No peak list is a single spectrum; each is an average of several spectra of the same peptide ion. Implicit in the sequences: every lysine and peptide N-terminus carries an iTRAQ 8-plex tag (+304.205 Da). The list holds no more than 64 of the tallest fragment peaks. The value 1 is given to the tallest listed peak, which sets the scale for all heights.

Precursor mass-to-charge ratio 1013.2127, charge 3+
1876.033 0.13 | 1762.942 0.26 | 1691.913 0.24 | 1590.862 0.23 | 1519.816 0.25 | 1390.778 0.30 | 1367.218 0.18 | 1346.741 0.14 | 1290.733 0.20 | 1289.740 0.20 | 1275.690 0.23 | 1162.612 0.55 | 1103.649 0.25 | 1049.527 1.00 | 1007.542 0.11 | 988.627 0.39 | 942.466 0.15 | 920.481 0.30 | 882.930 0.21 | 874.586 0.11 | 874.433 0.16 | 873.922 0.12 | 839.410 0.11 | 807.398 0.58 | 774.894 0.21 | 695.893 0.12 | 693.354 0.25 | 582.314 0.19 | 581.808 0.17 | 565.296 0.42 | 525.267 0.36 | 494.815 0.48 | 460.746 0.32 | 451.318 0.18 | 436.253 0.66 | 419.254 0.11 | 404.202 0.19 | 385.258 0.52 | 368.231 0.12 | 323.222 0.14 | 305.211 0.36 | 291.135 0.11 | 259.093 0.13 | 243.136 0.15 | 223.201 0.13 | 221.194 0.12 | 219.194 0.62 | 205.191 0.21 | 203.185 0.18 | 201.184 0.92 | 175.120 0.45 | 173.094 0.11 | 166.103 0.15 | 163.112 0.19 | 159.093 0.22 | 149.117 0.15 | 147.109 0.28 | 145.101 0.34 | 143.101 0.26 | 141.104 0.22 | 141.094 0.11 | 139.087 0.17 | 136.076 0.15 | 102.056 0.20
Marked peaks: 175.120: y1+ | 385.258: y3+ | 874.586: y5+ | 988.627: y6+ | 494.815: y6++ | 1103.649: y7+ | 1289.740: y8+ | 1390.778: y9+ | 695.893: y9++ | 1519.816: y10+ | 1590.862: y11+ | 1691.913: y12+ | 1762.942: y13+ | 1876.033: y14+ | 436.253: b1+ | 565.296: b2+ | 693.354: b3+ | 807.398: b4+ | 920.481: b5+ | 1049.527: b6+ | 1162.612: b7+ | 1275.690: b8+ | 1346.741: b9+ | 368.231: y3-NH3+ | 1367.218: b19-NH3++ | 1007.542: prec-NH3+++ | 145.101: internal AT-CO | 173.094: internal AT | 243.136: internal LE | 102.056: imm(E) | 159.093: imm(W) | 305.211: cleaved tag | 1290.733: y8+ iso1
Putative peptide: MEQNLELLATAETWDNGKPIR (confident, 99%)
Modifications: only the fixed ones
Calculated monoisotopic mass: 3036.6164 Da
Backbone bonds with an ion: 18 of 20
Source protein: Aldehyde dehydrogenase B (aldB, P37685)
Species: Escherichia coli
Order not fixed by the main ion series: G17-K18, P19-I20

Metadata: Sample species: Escherichia coli. Fragmentation used: HCD.